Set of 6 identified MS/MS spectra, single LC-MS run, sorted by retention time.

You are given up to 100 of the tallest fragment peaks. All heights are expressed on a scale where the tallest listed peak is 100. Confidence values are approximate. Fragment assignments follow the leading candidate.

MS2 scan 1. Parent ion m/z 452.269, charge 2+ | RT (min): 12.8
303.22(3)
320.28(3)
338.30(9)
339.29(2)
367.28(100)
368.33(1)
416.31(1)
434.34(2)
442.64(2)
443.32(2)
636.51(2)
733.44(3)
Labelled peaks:
mz,ion
733.44,y7
367.28,y7²⁺
Ranking:
- VAPPPPPTK	fairly high

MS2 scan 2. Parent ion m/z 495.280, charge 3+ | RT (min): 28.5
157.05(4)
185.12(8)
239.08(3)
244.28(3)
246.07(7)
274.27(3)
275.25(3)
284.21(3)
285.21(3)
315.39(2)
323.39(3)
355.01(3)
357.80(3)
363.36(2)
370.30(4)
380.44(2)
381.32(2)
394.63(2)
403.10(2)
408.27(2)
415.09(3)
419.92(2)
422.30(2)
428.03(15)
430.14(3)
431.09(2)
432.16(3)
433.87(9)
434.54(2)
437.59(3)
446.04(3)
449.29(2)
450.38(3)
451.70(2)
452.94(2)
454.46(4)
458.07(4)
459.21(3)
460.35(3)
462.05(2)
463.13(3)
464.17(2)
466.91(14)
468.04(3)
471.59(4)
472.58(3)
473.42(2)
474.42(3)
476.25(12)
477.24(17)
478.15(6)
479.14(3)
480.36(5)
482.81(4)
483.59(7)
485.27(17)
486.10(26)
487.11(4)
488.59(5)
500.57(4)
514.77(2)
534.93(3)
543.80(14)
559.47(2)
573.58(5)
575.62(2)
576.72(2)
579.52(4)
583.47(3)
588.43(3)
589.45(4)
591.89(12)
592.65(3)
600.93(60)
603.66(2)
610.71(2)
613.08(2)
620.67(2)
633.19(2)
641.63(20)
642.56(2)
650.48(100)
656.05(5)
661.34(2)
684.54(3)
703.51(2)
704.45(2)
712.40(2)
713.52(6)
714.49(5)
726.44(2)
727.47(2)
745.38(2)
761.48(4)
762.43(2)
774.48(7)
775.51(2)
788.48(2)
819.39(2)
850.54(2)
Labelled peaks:
mz,ion
543.80,y10²⁺
600.93,y11²⁺
650.48,y12²⁺
185.12,b2
284.21,b3
485.27,b5
641.63,y12-H2O²⁺
428.03,y12-H2O³⁺
433.87,y12³⁺ or b9²⁺
Ranking:
- ALVNSPTSPSNLKR	fairly high

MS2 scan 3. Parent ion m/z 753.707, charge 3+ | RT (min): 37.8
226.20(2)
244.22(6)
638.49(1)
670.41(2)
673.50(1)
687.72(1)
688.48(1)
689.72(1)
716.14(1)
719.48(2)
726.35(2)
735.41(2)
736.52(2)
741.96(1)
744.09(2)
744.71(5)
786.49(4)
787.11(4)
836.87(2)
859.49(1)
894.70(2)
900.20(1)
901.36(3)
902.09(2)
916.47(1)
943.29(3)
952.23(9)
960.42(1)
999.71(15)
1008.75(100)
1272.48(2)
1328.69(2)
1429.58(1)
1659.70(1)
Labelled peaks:
mz,ion
916.47,y9
786.49,y16²⁺
901.36,y18²⁺
952.23,y19²⁺
943.29,b9
1272.48,b12
1008.75,b20²⁺
226.20,y2-H2O
999.71,b20-H2O²⁺
Ranking:
- [Acetyl]-ADKTETPSALTDAGGTDVKDPK	fairly high

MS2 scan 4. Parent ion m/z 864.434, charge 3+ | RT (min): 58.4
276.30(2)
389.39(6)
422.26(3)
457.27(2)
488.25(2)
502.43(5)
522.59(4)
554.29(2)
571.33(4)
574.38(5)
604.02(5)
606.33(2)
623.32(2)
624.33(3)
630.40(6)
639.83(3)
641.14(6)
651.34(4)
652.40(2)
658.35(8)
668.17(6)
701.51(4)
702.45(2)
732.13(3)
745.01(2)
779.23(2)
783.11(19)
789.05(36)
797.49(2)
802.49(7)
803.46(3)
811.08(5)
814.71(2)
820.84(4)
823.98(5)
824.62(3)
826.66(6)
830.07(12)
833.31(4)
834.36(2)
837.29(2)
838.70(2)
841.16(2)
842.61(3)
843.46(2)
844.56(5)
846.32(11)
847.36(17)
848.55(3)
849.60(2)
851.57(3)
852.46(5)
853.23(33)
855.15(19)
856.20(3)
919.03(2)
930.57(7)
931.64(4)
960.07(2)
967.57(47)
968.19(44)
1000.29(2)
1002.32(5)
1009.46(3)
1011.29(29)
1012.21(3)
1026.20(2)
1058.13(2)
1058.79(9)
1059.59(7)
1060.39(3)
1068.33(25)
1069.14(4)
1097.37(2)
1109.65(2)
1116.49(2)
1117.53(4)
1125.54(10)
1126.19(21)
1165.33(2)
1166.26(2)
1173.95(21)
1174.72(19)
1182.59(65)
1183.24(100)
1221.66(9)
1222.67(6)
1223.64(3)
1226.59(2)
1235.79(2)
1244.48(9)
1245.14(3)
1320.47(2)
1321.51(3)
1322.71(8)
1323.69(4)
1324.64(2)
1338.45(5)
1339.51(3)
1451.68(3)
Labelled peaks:
mz,ion
574.38,y5
732.13,y13²⁺
967.57,y17²⁺
1011.29,y18²⁺
1068.33,y19²⁺
1125.54,y20²⁺
1182.59,y21²⁺
571.33,b5
658.35,b6
1009.46,b18²⁺
1058.13,b19²⁺
783.11,y21-H2O³⁺ or y21-NH3³⁺
789.05,y14²⁺ or y21³⁺
1173.95,y21-H2O²⁺ or y21-NH3²⁺
Ranking:
- NINDNSPIFNQGAYTVRIPENSK	high

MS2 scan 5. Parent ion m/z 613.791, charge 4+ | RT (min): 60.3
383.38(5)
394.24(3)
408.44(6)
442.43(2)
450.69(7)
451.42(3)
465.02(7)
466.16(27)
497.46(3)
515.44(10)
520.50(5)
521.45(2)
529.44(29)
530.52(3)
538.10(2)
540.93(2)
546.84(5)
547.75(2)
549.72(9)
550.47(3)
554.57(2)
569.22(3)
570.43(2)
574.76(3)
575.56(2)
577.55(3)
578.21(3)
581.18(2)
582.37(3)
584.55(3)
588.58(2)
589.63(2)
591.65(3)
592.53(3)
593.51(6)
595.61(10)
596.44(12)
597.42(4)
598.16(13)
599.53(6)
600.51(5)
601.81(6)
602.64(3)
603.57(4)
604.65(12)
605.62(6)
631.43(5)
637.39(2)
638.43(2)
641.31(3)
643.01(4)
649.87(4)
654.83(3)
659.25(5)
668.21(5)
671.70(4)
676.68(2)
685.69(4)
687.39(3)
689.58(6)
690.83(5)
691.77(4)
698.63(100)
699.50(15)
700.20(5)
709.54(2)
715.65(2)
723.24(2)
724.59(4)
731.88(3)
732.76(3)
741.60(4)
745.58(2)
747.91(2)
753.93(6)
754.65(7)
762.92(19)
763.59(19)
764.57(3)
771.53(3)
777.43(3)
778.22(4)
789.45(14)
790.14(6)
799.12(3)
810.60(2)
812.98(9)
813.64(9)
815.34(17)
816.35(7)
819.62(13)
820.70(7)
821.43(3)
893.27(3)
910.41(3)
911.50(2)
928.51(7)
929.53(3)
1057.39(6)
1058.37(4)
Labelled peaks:
mz,ion
549.72,y9²⁺
698.63,y12²⁺
466.16,y12³⁺
762.92,y13²⁺
819.62,y14²⁺
668.21,b6
815.34,b7
928.51,b8
1057.39,b9
529.44,b9²⁺
816.35,b7 M+1
929.53,b8 M+1
1058.37,b9 M+1
Ranking:
- M[Oxidation]GDKGYFIEPTVFADVKDEM[Oxidation]K	fairly high

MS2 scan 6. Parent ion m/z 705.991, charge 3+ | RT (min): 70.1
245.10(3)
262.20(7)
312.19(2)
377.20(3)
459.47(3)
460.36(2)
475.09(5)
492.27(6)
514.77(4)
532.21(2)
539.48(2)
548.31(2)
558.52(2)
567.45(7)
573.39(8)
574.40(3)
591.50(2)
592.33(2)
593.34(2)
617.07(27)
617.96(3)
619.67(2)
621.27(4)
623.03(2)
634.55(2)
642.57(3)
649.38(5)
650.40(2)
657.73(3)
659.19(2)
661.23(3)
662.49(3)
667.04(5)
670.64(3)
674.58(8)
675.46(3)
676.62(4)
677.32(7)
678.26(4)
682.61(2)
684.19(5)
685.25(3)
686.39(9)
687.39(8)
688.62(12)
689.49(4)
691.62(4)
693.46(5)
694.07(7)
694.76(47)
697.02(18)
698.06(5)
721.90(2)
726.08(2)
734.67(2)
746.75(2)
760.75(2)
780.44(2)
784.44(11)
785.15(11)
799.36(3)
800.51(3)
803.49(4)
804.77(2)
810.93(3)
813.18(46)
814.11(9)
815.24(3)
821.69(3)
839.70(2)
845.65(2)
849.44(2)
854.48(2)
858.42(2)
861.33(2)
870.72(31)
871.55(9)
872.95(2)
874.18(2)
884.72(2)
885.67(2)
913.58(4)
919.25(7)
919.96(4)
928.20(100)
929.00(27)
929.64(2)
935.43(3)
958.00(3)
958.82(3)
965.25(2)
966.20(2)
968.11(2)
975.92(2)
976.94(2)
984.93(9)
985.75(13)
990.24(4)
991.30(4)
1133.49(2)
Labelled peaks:
mz,ion
312.19,y2
459.47,y3
573.39,y4
686.39,y5
913.58,y7
617.07,y10²⁺
784.44,y13²⁺
813.18,y14²⁺
870.72,y15²⁺
928.20,y16²⁺
984.93,y17²⁺
262.20,b2
377.20,b3
574.40,y4 M+1
Ranking:
- FNDDGYGDVGYNILNFHR	high

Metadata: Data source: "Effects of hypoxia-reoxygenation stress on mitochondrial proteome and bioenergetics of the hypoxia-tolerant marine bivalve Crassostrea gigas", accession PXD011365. Sample organism: Magallana gigas. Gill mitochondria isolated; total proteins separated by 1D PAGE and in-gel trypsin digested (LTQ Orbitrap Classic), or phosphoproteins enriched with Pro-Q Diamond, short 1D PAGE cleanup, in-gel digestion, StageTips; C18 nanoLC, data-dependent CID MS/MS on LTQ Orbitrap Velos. Recorded for this sample: material: gill mitochondria. Peptides were produced with trypsin as the protease. Fragmentation was done with CID. MS2 resolution: low (0.5 m/z tolerance).